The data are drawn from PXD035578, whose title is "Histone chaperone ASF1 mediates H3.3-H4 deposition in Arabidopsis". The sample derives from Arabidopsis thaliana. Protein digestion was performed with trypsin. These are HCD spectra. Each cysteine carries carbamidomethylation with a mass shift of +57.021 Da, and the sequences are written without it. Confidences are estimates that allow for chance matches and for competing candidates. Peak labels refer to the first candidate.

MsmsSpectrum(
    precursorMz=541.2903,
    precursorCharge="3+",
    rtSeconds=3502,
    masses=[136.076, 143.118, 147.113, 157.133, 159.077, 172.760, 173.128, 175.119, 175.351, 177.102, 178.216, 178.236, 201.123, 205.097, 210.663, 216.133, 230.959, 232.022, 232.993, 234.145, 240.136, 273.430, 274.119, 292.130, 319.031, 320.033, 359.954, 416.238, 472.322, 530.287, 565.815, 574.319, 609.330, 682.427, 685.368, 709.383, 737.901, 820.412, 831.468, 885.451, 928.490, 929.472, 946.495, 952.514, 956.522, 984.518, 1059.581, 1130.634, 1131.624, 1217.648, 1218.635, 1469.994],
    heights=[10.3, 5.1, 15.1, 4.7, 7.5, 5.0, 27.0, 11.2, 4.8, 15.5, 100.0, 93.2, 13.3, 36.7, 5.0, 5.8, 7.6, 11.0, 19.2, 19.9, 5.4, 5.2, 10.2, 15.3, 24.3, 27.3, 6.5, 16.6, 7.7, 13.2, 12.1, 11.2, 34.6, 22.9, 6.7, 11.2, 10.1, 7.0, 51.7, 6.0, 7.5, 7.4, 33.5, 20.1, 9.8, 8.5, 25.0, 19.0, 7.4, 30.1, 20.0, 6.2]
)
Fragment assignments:
147.11: y1 +K
234.15: y2 +S
574.32: y6
831.47: y8 +TR
416.24: y8^2
946.50: y9 +D
1059.58: y10 +L
565.82: y11^2 +A
1217.65: y12 +S
609.33: y12^2
709.38: y14^2 +SL
737.90: y15^2 +G
205.10: b2 +FG
292.13: b3 +S
216.13: y2-H2O
928.49: y9-H2O
929.47: y9-NH3
274.12: b3-H2O
177.10: a2
159.08: SA internal
173.13: SL-CO internal
201.12: SL internal
Likeliest peptide: FGSLSALDTRPGSVSK
Posterior probability: 0.99
Theoretical neutral mass: 1620.8471 Da
Error: +1.2 ppm
Bonds covered: 11 of 15
Precursor neutral mass: 1620.849 Da
Residues whose order the peaks leave open: T9-R10, P11-V14